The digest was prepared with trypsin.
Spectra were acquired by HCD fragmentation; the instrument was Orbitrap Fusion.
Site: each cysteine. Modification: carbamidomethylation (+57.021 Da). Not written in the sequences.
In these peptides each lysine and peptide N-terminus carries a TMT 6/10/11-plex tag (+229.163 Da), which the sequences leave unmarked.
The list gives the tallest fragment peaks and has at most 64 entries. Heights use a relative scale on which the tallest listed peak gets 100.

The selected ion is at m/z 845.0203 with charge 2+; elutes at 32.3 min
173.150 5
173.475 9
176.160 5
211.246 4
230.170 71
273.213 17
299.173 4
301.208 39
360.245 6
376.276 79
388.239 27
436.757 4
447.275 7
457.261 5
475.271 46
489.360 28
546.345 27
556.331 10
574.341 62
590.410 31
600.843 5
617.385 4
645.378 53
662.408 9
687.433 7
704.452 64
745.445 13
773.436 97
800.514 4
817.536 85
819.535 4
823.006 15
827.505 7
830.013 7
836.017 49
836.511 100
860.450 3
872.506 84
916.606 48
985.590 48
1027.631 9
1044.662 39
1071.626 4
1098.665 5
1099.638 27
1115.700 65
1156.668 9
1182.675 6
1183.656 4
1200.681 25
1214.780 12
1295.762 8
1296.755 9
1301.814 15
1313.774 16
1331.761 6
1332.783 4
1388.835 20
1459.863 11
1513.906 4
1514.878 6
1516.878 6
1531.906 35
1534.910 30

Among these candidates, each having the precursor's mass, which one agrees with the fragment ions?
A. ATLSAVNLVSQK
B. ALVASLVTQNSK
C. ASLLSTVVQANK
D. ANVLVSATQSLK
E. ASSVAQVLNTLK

Candidate E.

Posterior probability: 99%
Marked peaks: 230.170: whole tag, 273.213: a1, 299.173: internal-VAQ, 301.208: b1, 360.245: a2, 376.276: y1, 388.239: b2, 447.275: a3, 457.261: b3-H2O, 475.271: b3, 489.360: y2, 546.345: a4, 556.331: b4-H2O, 574.341: b4, 590.410: y3, 617.385: a5, 645.378: b5, 704.452: y4, 745.445: a6, 773.436: b6, 800.514: y5-NH3, 817.536: y5, 836.017: prec-H2O 2+, 836.511: prec-NH3 2+, 872.506: b7, 916.606: y6, 985.590: b8, 1027.631: y7-NH3, 1044.662: y7, 1098.665: y8-NH3, 1099.638: b9, 1115.700: y8, 1182.675: b10-H2O, 1183.656: b10-NH3, 1200.681: b10, 1214.780: y9, 1295.762: b11-H2O, 1296.755: b11-H2O iso1, 1313.774: b11, 1388.835: y11